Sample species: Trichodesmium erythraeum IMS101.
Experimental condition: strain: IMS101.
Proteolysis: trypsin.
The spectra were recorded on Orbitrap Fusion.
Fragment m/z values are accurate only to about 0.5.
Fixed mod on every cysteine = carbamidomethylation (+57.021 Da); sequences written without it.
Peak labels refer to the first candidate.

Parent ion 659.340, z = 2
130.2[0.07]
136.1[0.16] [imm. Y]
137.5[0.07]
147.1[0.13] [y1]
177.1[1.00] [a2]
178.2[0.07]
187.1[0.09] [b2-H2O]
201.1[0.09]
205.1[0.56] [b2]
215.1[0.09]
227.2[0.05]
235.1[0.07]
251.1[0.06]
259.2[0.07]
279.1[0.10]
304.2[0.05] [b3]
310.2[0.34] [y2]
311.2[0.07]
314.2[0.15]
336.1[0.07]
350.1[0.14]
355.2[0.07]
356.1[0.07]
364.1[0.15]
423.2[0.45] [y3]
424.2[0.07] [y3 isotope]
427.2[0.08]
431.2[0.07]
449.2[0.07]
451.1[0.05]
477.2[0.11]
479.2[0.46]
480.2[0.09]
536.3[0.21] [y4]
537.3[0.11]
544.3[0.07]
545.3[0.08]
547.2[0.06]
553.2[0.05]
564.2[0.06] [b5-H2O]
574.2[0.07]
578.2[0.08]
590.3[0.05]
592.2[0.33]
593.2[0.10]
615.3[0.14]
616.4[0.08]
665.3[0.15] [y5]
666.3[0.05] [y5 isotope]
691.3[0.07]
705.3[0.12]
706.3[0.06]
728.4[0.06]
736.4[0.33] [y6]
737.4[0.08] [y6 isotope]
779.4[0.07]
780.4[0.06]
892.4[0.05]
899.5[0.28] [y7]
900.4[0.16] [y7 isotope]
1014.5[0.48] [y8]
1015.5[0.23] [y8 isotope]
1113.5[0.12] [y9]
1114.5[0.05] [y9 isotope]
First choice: GFVDYAEILYK (confidence 99%)
Modifications: none
Molecular formula: C64H92N12O18
Cleavages seen: 9 of 10
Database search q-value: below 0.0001
Species: Trichodesmium erythraeum
Precursor neutral mass: 1316.665 Da